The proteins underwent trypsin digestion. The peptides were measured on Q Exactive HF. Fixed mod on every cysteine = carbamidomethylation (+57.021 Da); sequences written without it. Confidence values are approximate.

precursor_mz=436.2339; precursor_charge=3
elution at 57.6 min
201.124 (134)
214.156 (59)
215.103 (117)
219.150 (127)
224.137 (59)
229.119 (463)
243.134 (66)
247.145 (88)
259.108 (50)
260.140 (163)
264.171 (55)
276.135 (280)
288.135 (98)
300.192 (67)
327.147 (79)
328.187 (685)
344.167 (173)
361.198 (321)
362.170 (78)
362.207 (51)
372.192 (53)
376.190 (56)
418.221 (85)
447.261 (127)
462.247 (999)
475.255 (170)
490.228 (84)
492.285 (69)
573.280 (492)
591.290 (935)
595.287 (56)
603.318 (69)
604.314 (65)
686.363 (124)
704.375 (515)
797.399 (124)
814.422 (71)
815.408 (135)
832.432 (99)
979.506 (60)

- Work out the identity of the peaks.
  361.198: y2 +WR
462.247: y3 +T
591.290: y4 +E
704.375: y5 +L
832.432: y6 +Q
979.506: y7 +F
229.119: b2 +ID
328.187: b3 +V
475.255: b4 +F
603.318: b5 +Q
573.280: y4-18
686.363: y5-18
814.422: y6-18
815.408: y6-17
201.124: a2
300.192: a3
447.261: a4
215.103: int. DV
219.150: int. VF-28
243.134: int. LE
247.145: int. VF
260.140: int. TW-28
276.135: int. FQ
288.135: int. TW
362.170: int. DVF
490.228: int. DVFQ

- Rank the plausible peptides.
  IDVFQLETWR - almost certain, 99%

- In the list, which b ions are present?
  b2, b3, b4 and b5.

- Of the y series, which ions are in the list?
  y2, y3, y4, y5, y6 and y7.

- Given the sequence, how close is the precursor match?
  Compared with the calculated m/z (436.2312), the error amounts to +6.2 ppm.